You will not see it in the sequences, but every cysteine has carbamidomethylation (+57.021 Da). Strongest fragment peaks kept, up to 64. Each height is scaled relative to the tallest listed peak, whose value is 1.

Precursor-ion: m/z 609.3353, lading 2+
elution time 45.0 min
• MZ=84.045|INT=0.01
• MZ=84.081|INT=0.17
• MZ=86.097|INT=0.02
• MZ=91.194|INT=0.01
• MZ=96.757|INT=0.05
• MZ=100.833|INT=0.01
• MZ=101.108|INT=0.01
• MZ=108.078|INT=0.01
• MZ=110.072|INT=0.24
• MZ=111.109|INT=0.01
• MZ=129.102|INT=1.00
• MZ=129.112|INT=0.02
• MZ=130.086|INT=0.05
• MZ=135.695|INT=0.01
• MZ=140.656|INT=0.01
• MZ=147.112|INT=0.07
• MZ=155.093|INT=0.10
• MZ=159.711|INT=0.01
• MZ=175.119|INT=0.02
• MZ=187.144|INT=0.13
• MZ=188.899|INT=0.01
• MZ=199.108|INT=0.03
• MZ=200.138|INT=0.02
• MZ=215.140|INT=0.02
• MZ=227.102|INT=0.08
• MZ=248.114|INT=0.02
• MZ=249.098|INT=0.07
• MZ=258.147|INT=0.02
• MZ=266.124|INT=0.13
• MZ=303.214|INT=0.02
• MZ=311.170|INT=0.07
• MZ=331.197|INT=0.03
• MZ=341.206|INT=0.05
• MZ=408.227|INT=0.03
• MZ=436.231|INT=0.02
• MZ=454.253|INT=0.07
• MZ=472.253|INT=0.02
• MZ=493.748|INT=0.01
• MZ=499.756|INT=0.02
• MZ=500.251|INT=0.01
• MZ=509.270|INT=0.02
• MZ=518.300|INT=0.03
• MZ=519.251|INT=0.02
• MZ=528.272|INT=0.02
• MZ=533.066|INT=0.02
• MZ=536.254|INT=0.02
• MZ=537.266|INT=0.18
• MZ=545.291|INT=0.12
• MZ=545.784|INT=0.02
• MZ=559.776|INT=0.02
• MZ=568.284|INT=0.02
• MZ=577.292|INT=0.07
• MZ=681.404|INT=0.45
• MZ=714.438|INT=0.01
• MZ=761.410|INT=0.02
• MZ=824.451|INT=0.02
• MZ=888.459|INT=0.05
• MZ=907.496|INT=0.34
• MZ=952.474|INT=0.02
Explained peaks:
y1 147.11
y3 331.20
y6 681.40
y6^2 341.21
y8 907.50
y8^2 454.25
y9^2 518.30
b3 311.17
b4 408.23
b5 537.27
y1-H2O 129.10
y1-NH3 130.09
b5-H2O 519.25
a1 84.05
a5 509.27
Imm-K-NH3 84.08
Imm-K 101.11
Imm-R 129.11
Top hit: (pyro)-QAKPEPPRPSK
Match confidence: confident, 99%
Modified residues: cyclisation to pyroglutamate on the N-terminus
Formula: C54H88N16O16
Monoisotopic mass: 1216.6564 Da
Precursor error: -0.3 ppm
Cleavages seen: 6 of 10
Source protein: Plectin/eS10 N-terminal domain-containing protein (TRIADDRAFT_36386, B3S5Q3)
Measured neutral mass: 1216.656 Da
Residues whose order the peaks leave open: Q1-A2, P6-R8, P9-S10

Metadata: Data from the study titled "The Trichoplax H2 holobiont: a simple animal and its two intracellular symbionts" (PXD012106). The sample under study is from Trichoplax sp. H2. Peptides were generated by digestion with trypsin. MS2 spectra: HCD, acquired on Q Exactive.